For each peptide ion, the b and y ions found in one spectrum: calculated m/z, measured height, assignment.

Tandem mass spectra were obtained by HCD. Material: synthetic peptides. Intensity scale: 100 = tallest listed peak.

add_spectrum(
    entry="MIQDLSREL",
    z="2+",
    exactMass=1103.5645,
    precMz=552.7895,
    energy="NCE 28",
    data=[(132.10, 4, "y(1)"), (245.13, 21, "b(2)"), (309.18, 1, "y(5)^2+"), (373.19, 7, "b(3)"), (417.25, 5, "y(3)"), (422.72, 1, "b(7)^2+"), (430.73, 13, "y(7)^2+"), (487.27, 5, "y(8)^2+"), (488.22, 6, "b(4)"), (504.28, 21, "y(4)"), (601.30, 2, "b(5)"), (617.36, 15, "y(5)"), (732.39, 47, "y(6)"), (844.43, 6, "b(7)"), (860.45, 100, "y(7)"), (973.53, 11, "y(8)")]
)

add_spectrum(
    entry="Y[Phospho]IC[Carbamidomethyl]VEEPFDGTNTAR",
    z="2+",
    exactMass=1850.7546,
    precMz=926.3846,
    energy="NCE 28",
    data=[(175.12, 4, "y(1)"), (246.16, 4, "y(2)"), (357.12, 20, "b(2)"), (461.25, 3, "y(4)"), (517.15, 35, "b(3)"), (616.22, 4, "b(4)"), (619.32, 22, "y(6)"), (734.34, 9, "y(7)"), (745.26, 5, "b(5)"), (874.31, 5, "b(6)"), (881.41, 3, "y(8)"), (978.46, 100, "y(9)"), (1107.51, 36, "y(10)"), (1236.55, 45, "y(11)"), (1335.62, 13, "y(12)"), (1495.65, 5, "y(13)")]
)

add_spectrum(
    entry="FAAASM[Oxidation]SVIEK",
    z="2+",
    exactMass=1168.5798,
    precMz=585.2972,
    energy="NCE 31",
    data=[(147.11, 69, "y(1)"), (219.11, 100, "b(2)"), (276.16, 12, "y(2)"), (290.15, 53, "b(3)"), (389.24, 15, "y(3)"), (405.21, 12, "y(7)^2+"), (440.73, 6, "y(8)^2+"), (476.24, 8, "y(9)^2+"), (575.34, 11, "y(5)"), (722.38, 12, "y(6)"), (809.41, 54, "y(7)"), (880.44, 39, "y(8)"), (951.48, 69, "y(9)"), (1022.52, 18, "y(10)")]
)

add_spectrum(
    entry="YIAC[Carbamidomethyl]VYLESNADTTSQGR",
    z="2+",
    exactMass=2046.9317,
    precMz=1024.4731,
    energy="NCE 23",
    data=[(175.12, 4, "y(1)"), (232.14, 18, "y(2)"), (277.15, 16, "b(2)"), (348.19, 15, "b(3)"), (360.20, 12, "y(3)"), (447.23, 21, "y(4)"), (508.22, 17, "b(4)"), (548.28, 18, "y(5)"), (607.29, 45, "b(5)"), (649.33, 25, "y(6)"), (764.35, 28, "y(7)"), (770.35, 32, "b(6)"), (835.39, 22, "y(8)"), (850.88, 16, "y(15)^2+"), (883.44, 24, "b(7)"), (886.40, 19, "y(16)^2+"), (949.43, 34, "y(9)"), (1012.48, 26, "b(8)"), (1036.47, 99, "y(10)"), (1099.51, 7, "b(9)"), (1165.51, 87, "y(11)"), (1278.59, 63, "y(12)"), (1284.59, 10, "b(11)"), (1399.62, 4, "b(12)"), (1441.66, 100, "y(13)"), (1500.67, 3, "b(13)"), (1540.72, 24, "y(14)"), (1601.72, 3, "b(14)"), (1700.75, 8, "y(15)"), (1771.79, 10, "y(16)"), (1816.81, 2, "b(16)")]
)

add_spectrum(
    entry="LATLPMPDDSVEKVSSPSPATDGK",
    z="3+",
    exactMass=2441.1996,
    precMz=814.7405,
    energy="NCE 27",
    data=[(185.13, 10, "b(2)"), (204.13, 3, "y(2)"), (286.18, 31, "b(3)"), (319.16, 1, "y(3)"), (399.26, 5, "b(4)"), (420.21, 2, "y(4)"), (588.30, 4, "y(6)"), (744.88, 1, "y(15)^2+"), (772.38, 7, "y(8)"), (802.39, 2, "y(16)^2+"), (859.42, 4, "y(9)"), (908.43, 34, "y(18)^2+"), (946.45, 7, "y(10)"), (973.95, 5, "y(19)^2+"), (1022.48, 100, "y(20)^2+"), (1045.52, 4, "y(11)"), (1079.02, 4, "y(21)^2+"), (1129.55, 5, "y(22)^2+"), (1173.61, 1, "y(12)"), (1302.65, 2, "y(13)")]
)

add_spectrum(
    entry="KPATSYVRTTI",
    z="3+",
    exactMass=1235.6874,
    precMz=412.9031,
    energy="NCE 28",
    data=[(132.10, 28, "y(1)"), (226.15, 8, "b(2)"), (233.15, 5, "y(2)"), (295.19, 2, "y(5)^2+"), (297.19, 5, "b(3)"), (334.20, 1, "y(3)"), (376.72, 2, "y(6)^2+"), (398.24, 14, "b(4)"), (452.26, 7, "b(8)^2+"), (485.27, 54, "b(5)"), (490.30, 75, "y(4)"), (502.78, 9, "b(9)^2+"), (553.30, 44, "b(10)^2+"), (589.37, 100, "y(5)"), (648.34, 39, "b(6)"), (752.43, 20, "y(6)"), (839.46, 4, "y(7)")]
)

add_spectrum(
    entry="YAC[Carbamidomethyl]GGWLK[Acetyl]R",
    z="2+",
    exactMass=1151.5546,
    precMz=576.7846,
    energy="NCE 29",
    data=[(175.12, 15, "y(1)"), (235.11, 31, "b(2)"), (345.22, 17, "y(2)"), (395.14, 17, "b(3)"), (452.16, 2, "b(4)"), (458.31, 30, "y(3)"), (459.73, 69, "y(7)^2+"), (495.25, 7, "y(8)^2+"), (644.39, 17, "y(4)"), (695.26, 1, "b(6)"), (701.41, 32, "y(5)"), (758.43, 100, "y(6)"), (918.46, 92, "y(7)"), (989.50, 27, "y(8)")]
)

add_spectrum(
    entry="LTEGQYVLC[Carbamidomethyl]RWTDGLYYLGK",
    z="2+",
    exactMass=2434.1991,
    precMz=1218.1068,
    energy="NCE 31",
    data=[(147.11, 22, "y(1)"), (204.13, 100, "y(2)"), (215.14, 11, "b(2)"), (317.22, 89, "y(3)"), (480.28, 78, "y(4)"), (529.26, 11, "b(5)"), (643.34, 44, "y(5)"), (692.33, 17, "b(6)"), (791.39, 11, "b(7)"), (813.45, 67, "y(7)"), (840.40, 28, "b(14)^2+"), (896.94, 28, "b(15)^2+"), (928.48, 17, "y(8)"), (978.47, 22, "b(16)^2+"), (1029.53, 17, "y(9)"), (1046.52, 33, "y(17)^2+"), (1111.04, 17, "y(18)^2+"), (1161.56, 17, "y(19)^2+"), (1220.61, 11, "b(10)"), (1371.71, 6, "y(11)"), (1406.69, 11, "b(11)"), (1507.74, 11, "b(12)"), (1531.74, 11, "y(12)"), (1622.76, 78, "b(13)"), (1644.82, 22, "y(13)"), (1679.78, 11, "b(14)"), (1743.89, 17, "y(14)"), (1792.87, 28, "b(15)"), (1955.93, 22, "b(16)")]
)

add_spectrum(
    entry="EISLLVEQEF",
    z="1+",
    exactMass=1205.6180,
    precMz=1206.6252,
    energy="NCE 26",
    data=[(166.09, 5, "y(1)"), (243.13, 5, "b(2)"), (295.13, 6, "y(2)"), (330.17, 11, "b(3)"), (423.19, 19, "y(3)"), (443.25, 65, "b(4)"), (552.23, 17, "y(4)"), (556.33, 100, "b(5)"), (651.30, 26, "y(5)"), (655.40, 88, "b(6)"), (764.38, 20, "y(6)"), (784.45, 43, "b(7)"), (877.47, 8, "y(7)"), (912.50, 31, "b(8)"), (964.50, 8, "y(8)"), (1041.55, 53, "b(9)")]
)

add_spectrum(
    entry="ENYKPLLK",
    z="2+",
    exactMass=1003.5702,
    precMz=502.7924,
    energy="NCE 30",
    data=[(147.11, 60, "y(1)"), (244.09, 23, "b(2)"), (260.20, 28, "y(2)"), (373.28, 6, "y(3)"), (381.25, 9, "y(6)^2+"), (407.16, 5, "b(3)"), (438.27, 32, "y(7)^2+"), (470.33, 100, "y(4)"), (598.43, 30, "y(5)"), (632.30, 1, "b(5)"), (745.39, 7, "b(6)"), (761.49, 41, "y(6)"), (858.47, 14, "b(7)"), (875.53, 7, "y(7)")]
)

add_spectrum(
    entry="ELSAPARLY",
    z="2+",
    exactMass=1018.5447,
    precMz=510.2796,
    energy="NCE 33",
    data=[(182.08, 4, "y(1)"), (243.13, 9, "b(2)"), (310.18, 32, "y(5)^2+"), (330.17, 3, "b(3)"), (345.70, 2, "y(6)^2+"), (451.27, 3, "y(3)"), (522.30, 8, "y(4)"), (619.36, 100, "y(5)"), (690.39, 16, "y(6)"), (777.43, 66, "y(7)"), (890.51, 1, "y(8)")]
)

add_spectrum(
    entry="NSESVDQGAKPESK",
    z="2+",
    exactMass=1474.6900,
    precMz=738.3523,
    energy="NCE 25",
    data=[(147.11, 5, "y(1)"), (202.08, 24, "b(2)"), (234.14, 37, "y(2)"), (331.12, 25, "b(3)"), (418.16, 12, "b(4)"), (460.24, 100, "y(4)"), (573.29, 23, "y(11)^2+"), (588.34, 18, "y(5)"), (632.25, 34, "b(6)"), (637.81, 36, "y(12)^2+"), (659.37, 9, "y(6)"), (681.33, 36, "y(13)^2+"), (716.39, 26, "y(7)"), (760.31, 8, "b(7)"), (817.33, 3, "b(8)"), (844.45, 53, "y(8)"), (888.37, 14, "b(9)"), (959.48, 58, "y(9)"), (1016.46, 25, "b(10)"), (1058.55, 19, "y(10)"), (1145.58, 33, "y(11)"), (1242.56, 21, "b(12)"), (1274.62, 12, "y(12)"), (1329.59, 4, "b(13)")]
)